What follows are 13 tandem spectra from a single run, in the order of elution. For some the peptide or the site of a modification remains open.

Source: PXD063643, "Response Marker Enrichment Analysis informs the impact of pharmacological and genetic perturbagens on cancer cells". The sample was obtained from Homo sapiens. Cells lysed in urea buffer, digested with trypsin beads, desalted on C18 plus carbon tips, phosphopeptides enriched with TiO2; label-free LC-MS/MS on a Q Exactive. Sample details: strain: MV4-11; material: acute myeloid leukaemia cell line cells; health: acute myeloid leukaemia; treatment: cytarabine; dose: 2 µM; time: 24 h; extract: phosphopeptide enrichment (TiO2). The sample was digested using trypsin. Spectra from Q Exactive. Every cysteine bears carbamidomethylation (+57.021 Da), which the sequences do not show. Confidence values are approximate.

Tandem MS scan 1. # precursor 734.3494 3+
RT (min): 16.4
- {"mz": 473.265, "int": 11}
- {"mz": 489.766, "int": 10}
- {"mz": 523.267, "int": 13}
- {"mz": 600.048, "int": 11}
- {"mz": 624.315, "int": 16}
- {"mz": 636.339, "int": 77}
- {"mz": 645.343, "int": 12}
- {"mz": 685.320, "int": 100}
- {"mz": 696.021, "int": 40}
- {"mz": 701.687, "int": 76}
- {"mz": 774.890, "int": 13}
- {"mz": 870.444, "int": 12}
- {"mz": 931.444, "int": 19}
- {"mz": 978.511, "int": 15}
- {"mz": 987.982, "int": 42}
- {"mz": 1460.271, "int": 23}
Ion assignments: 523.267: y5, 624.315: y6 +T, 978.511: y9 +PEK, 489.766: y9++, 870.444: b10, 931.444: y20-H3PO4++, 987.982: y21-H3PO4++, 701.687: precursor-H3PO4+++
Peptide: KLGAGEGGEASVS[Phospho]PEKTSTTSK, leaning, 70%; else KLGAGEGGEAS[Phospho]VSPEKTSTTSK, doubtful, 15%
The site of the modification is ambiguous.
Protein's organism: Homo sapiens
Precursor neutral mass: 2200.026 Da

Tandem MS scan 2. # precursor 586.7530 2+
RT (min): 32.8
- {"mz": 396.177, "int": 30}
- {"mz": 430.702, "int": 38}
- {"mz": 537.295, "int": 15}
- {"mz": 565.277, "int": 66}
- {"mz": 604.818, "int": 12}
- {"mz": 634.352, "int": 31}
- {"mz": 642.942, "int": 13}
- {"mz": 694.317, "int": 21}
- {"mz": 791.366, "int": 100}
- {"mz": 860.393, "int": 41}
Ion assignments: 565.277: y4, 694.317: y5 +E, 791.366: y6 +P, 860.393: y7-H3PO4, 430.702: y7-H3PO4++
Peptide: TLS[Phospho]PEFNER, confident, 99%
Formula: C47H74N13O20P
Intensity explained: 73%
Protein's organism: Homo sapiens
Precursor neutral mass: 1171.491 Da

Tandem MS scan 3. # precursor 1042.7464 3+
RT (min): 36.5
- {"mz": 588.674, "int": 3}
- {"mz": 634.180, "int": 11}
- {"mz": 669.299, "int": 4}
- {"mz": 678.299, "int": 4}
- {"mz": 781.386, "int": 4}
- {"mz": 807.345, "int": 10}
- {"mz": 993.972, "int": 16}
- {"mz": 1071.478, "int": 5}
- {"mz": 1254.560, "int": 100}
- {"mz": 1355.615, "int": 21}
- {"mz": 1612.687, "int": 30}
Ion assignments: no assignments
Peptide: unassigned
Precursor neutral mass: 3125.217 Da

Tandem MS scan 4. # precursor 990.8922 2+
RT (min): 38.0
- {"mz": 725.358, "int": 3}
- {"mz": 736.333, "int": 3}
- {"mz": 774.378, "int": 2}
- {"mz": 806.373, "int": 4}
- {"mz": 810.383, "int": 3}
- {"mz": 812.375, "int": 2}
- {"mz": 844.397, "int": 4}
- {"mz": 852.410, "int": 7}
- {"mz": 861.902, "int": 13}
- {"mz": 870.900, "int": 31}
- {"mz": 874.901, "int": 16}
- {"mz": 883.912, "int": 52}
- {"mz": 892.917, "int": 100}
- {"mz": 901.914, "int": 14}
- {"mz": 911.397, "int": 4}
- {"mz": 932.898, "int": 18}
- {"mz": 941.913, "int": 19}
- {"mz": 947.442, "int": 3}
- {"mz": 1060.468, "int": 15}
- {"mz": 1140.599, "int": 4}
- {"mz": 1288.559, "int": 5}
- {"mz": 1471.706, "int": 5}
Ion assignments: 844.397: y7, 1060.468: y9 +SE, 1288.559: y11 +LD, 941.913: precursor-H3PO4++
Peptide: RTS[Phospho]S[Phospho]TLDSEGTFNSYR, doubtful, 10%; else RTS[Phospho]ST[Phospho]LDSEGTFNSYR, doubtful, 10%; else RT[Phospho]S[Phospho]STLDSEGTFNSYR, doubtful, 10%; else RTSS[Phospho]T[Phospho]LDSEGTFNSYR, doubtful, 10%
The site of the modification is ambiguous.
Precursor neutral mass: 1979.770 Da

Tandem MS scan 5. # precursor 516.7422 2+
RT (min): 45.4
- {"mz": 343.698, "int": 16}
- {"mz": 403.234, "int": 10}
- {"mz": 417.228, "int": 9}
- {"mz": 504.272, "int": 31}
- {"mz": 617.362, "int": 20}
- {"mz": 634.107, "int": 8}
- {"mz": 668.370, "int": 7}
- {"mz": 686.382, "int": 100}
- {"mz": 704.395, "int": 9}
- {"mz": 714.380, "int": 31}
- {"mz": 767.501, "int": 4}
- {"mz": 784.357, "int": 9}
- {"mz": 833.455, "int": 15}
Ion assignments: 403.234: y3 +EVR, 504.272: y4 +T, 617.362: y5 +L, 784.357: y6 +S[Phospho], 686.382: y6-H3PO4, 343.698: y6-H3PO4++, 833.455: y7-H3PO4, 417.228: y7-H3PO4++
Peptide: TFS[Phospho]LTEVR, confident, 99%
Formula: C42H70N11O17P
Intensity explained: 78%
Protein's organism: Homo sapiens
Precursor neutral mass: 1031.470 Da

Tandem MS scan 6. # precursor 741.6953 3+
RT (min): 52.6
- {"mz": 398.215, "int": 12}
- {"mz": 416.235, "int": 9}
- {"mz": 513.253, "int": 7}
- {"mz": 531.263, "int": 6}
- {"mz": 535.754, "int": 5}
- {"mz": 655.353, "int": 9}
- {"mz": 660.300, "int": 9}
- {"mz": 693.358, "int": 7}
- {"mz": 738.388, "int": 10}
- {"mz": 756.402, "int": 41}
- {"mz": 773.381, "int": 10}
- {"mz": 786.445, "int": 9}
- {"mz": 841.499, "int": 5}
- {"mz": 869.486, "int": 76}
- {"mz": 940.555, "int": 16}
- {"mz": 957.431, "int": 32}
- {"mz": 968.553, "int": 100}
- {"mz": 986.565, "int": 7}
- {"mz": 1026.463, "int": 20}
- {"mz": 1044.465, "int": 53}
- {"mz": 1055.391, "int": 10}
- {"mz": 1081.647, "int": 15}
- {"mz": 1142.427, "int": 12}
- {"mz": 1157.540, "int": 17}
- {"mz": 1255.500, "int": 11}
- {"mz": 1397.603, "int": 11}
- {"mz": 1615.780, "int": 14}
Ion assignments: 660.300: y6, 773.381: y7 +L, 1055.391: y9 +S[Phospho]D, 1142.427: y10 +S, 1255.500: y11 +L, 655.353: b5, 756.402: b6 +T, 869.486: b7 +L, 968.553: b8 +V, 1081.647: b9 +L, 398.215: y4-H2O, 957.431: y9-H3PO4, 1044.465: y10-H3PO4, 1157.540: y11-H3PO4, 738.388: b6-H2O, 940.555: a8
Peptide: RQQLETLVLSS[Phospho]DLEDGSPR, leaning, 75%; else RQQLETLVLSSDLEDGS[Phospho]PR, doubtful, 10%
The site of the modification is ambiguous.
Protein's organism: Homo sapiens
Precursor neutral mass: 2222.064 Da

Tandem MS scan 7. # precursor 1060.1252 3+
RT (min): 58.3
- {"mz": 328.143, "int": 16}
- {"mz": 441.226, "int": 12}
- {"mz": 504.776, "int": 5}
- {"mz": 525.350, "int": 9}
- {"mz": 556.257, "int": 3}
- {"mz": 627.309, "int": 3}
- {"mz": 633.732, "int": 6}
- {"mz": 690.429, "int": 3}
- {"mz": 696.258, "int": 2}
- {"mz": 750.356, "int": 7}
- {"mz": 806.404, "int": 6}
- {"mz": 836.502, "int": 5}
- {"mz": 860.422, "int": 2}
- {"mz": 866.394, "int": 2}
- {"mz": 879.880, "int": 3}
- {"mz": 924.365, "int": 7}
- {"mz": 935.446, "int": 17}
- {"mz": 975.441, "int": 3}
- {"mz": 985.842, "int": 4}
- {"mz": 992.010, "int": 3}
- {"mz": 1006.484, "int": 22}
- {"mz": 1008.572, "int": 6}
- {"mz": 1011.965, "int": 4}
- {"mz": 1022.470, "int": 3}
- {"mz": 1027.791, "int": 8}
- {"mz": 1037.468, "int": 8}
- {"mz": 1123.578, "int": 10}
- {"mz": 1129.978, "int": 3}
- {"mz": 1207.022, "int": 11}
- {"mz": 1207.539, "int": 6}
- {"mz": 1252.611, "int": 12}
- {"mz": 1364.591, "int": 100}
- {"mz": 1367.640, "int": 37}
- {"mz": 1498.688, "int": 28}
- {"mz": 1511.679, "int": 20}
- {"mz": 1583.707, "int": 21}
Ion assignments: 525.350: y4, 556.257: b5, 806.404: b7 +LH, 935.446: b8 +E, 1006.484: b9 +A, 1364.591: b13, 1511.679: b14 +F, 836.502: y7-H3PO4, 504.776: y9-H3PO4++, 1123.578: y10-H3PO4, 1252.611: y11-H3PO4, 1367.640: y12-H3PO4, 1498.688: y13-H3PO4
Peptide: [Acetyl]-ADVLDLHEAGGEDFAMDEDGDES[Phospho]IHKLK, confident, 99%
Formula: C131H201N34O54PS
Intensity explained: 66%
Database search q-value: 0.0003
Protein's organism: Homo sapiens
Precursor neutral mass: 3177.354 Da

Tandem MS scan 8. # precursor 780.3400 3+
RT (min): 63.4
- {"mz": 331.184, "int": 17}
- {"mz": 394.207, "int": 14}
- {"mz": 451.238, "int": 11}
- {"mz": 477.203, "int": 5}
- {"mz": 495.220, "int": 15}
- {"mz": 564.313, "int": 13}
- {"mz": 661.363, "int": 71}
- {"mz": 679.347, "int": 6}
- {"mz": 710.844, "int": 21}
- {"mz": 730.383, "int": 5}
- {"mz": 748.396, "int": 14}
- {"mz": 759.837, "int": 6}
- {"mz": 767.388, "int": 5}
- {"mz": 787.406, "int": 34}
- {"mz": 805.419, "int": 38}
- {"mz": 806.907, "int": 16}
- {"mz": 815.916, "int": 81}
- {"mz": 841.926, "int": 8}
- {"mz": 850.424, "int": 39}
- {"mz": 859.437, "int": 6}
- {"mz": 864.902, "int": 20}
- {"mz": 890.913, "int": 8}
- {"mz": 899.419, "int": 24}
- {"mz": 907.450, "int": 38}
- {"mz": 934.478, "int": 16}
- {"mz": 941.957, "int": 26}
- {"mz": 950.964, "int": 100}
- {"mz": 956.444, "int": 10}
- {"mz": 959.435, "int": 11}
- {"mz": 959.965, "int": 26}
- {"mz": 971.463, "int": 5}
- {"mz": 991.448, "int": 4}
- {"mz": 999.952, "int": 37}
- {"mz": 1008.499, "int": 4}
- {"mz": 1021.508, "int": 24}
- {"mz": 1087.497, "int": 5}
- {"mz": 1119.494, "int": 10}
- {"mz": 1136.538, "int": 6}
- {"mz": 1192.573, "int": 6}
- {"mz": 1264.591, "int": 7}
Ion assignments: 564.313: y4, 661.363: y5 +P, 331.184: y5++, 748.396: y6 +S, 805.419: y7 +G, 1119.494: y9 +S[Phospho]F, 759.837: y12++ +REN, 864.902: y14++ +PL, 730.383: y6-H2O, 787.406: y7-H2O, 394.207: y7-H2O++, 934.478: y8-H2O, 1021.508: y9-H3PO4, 1264.591: y11-H3PO4, 710.844: y12-H3PO4++, 767.388: y13-H3PO4++, 815.916: y14-H3PO4++, 899.419: y15-H3PO4++, 956.444: y16-H3PO4++, 999.952: y17-H3PO4++, 959.435: b8-H2O, 1008.499: b9-H3PO4
Peptide: ELSNS[Phospho]PLRENS[Phospho]FGSPLEFR, leaning, 75%; else ELSNS[Phospho]PLRENSFGS[Phospho]PLEFR, doubtful, 20%
The site of the modification is ambiguous.
Protein's organism: Homo sapiens
Precursor neutral mass: 2337.998 Da

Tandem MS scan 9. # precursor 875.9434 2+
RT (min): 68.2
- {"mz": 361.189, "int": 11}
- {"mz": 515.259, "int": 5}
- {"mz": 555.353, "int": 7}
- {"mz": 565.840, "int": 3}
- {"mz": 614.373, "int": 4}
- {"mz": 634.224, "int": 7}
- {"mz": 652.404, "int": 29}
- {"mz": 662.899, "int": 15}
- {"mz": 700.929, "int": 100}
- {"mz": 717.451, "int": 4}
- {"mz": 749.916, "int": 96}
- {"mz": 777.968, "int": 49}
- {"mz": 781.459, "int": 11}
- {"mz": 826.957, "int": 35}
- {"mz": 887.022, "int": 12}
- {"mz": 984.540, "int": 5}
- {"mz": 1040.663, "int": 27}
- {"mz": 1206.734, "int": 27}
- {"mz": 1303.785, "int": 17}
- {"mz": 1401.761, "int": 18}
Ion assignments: 717.451: y6, 1040.663: y9 +PLL, 1401.761: y12 +PPS[Phospho], 749.916: y13++ +P, 555.353: y10-H3PO4++, 1206.734: y11-H3PO4, 1303.785: y12-H3PO4, 652.404: y12-H3PO4++, 700.929: y13-H3PO4++, 826.957: precursor-H3PO4++
Peptide: AT[Phospho]PPPS[Phospho]PLLSELLKK, fairly confident, 90%
Formula: C74H129N17O27P2
Intensity explained: 75%
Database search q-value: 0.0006
Precursor neutral mass: 1749.872 Da

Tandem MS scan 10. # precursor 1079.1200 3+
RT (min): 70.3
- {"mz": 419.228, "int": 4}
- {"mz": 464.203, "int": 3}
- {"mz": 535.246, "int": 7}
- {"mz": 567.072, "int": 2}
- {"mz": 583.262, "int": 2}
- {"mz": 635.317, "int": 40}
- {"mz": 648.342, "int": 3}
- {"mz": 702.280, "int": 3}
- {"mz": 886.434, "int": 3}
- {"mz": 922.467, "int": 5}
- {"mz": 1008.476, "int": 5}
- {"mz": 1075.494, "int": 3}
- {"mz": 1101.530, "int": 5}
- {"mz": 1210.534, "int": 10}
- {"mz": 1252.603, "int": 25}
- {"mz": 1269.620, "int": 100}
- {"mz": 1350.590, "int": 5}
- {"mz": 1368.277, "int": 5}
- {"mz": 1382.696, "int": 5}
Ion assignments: 464.203: y4, 535.246: y5 +A, 648.342: y6 +L, 886.434: y8 +TH, 1101.530: y10 +SQ, 1269.620: y12 +PA, 635.317: y12++, 1382.696: y13 +I, 1350.590: y23++, 1252.603: y12-NH3
Peptide: AS[Phospho]ALLFS[Phospho]SDEEDQWNIPASQTHLASDSR, doubtful, 35%; else AS[Phospho]ALLFSS[Phospho]DEEDQWNIPASQTHLASDSR, doubtful, 30%; else ASALLFS[Phospho]S[Phospho]DEEDQWNIPASQTHLASDSR, doubtful, 25%
The site of the modification is ambiguous.
Precursor neutral mass: 3234.338 Da

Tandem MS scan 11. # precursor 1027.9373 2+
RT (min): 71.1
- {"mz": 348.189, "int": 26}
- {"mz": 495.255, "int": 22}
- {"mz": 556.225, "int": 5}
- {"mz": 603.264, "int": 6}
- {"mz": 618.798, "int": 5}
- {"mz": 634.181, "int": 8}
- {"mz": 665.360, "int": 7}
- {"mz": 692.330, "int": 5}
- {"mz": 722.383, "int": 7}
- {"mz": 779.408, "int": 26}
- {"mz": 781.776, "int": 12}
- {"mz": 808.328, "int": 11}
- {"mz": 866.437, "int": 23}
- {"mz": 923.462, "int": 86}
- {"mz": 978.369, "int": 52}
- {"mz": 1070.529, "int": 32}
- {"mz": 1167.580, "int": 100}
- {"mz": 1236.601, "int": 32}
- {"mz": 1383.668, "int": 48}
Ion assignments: 348.189: y4, 495.255: y5 +F, 665.360: y7 +GL, 722.383: y8 +G, 779.408: y9 +G, 866.437: y10 +S, 923.462: y11 +G, 1070.529: y12 +F, 1167.580: y13 +P, 1236.601: y14-H3PO4, 618.798: y14-H3PO4++, 1383.668: y15-H3PO4, 692.330: y15-H3PO4++, 556.225: b5-H2O
Peptide: LTDEDFS[Phospho]PFGSGGGLFSGGK, confident, 99%
Formula: C88H128N21O34P
Intensity explained: 83%
Precursor neutral mass: 2053.860 Da

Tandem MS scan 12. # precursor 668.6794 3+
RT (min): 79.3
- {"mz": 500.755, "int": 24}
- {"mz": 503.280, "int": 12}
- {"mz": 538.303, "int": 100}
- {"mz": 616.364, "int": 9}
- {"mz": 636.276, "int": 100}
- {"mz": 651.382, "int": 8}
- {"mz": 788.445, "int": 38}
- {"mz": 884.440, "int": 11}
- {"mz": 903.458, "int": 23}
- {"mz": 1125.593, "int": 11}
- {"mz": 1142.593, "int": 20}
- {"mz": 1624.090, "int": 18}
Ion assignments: 636.276: y6, 788.445: b7, 903.458: b8 +D, 1142.593: b11 +PAA, 538.303: y6-H3PO4, 651.382: y7-H3PO4
Peptide: LQANLTFDPAALLPGAS[Phospho]PK, fairly confident, 90%
Formula: C88H143N22O29P
Intensity explained: 77%
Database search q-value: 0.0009
Protein's organism: Homo sapiens
Precursor neutral mass: 2003.016 Da

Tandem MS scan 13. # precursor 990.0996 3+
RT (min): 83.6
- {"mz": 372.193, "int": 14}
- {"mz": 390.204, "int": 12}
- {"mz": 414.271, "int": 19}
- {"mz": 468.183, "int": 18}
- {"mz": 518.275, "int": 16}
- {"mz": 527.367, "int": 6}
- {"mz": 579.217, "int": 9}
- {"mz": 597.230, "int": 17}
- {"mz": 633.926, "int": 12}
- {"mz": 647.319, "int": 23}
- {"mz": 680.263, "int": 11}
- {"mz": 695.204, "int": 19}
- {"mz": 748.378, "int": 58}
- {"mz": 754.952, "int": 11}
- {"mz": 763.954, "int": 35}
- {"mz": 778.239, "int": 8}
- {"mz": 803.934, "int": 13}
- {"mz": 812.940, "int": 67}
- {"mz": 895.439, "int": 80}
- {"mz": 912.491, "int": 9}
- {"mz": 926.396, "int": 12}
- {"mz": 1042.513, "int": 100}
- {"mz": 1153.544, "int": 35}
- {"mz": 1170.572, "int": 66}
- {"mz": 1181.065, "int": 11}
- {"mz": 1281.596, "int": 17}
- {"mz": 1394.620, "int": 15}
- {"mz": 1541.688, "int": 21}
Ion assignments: 518.275: y4, 647.319: y5 +E, 748.378: y6 +T, 895.439: y7 +F, 1042.513: y8 +F, 1170.572: y9 +Q, 1541.688: y12 +DQQ, 390.204: b3 +EFL, 1153.544: y9-NH3, 1281.596: y10-NH3, 372.193: b3-H2O, 695.204: int(PDS[Phospho]WE)
Peptide: EFLEPDS[Phospho]WETLDQQQFFTEEELK, leaning, 65%; else EFLEPDSWET[Phospho]LDQQQFFTEEELK, doubtful, 25%
The site of the modification is ambiguous.
Protein's organism: Homo sapiens
Precursor neutral mass: 2967.277 Da